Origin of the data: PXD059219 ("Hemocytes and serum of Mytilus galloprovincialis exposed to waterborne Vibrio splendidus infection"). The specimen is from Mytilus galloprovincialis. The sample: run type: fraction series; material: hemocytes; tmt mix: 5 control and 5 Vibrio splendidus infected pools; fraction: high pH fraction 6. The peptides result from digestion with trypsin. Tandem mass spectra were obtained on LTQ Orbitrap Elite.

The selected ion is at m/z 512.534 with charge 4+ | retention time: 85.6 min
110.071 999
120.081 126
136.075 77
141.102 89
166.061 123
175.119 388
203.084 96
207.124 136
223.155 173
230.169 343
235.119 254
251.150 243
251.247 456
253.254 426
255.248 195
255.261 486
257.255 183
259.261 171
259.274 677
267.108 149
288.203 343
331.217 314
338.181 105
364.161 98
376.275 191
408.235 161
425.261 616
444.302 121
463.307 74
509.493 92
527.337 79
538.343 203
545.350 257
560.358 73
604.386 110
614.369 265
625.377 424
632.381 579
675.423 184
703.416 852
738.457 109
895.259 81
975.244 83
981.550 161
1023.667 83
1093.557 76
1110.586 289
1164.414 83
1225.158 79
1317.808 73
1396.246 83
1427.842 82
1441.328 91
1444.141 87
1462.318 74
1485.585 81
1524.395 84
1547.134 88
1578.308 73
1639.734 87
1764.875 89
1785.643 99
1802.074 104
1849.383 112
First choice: [TMT6plex]-TLTSAPHEENLSLHIR
Estimated confidence: 99%
Modifications: a TMT 6/10/11-plex tag on the N-terminus | Share of listed intensity explained: 60% | From protein: NAD(P)H oxidase (H2O2-forming) (MGAL_10B003361, A0A8B6EV54) | Measured neutral mass: 2046.107 Da | Order not fixed by the main ion series: P6-H7, E9-N10
Peak assignments: 110.071 (Imm-H), 175.119 (y1), 207.124 (internal-PH-CO), 223.155 (internal-LH-CO), 230.169 (intact tag), 235.119 (internal-PH), 251.150 (internal-LH), 267.108 (internal-HE), 288.203 (y2), 331.217 (b1), 338.181 (internal-SLH), 364.161 (internal-PHE), 408.235 (y3-NH3), 425.261 (y3), 444.302 (b2), 527.337 (b3-H2O), 538.343 (y4), 545.350 (b3), 604.386 (a4), 614.369 (b4-H2O), 625.377 (y5), 632.381 (b4), 675.423 (a5), 703.416 (b5), 738.457 (y6), 981.550 (y8), 1093.557 (y9-NH3), 1110.586 (y9)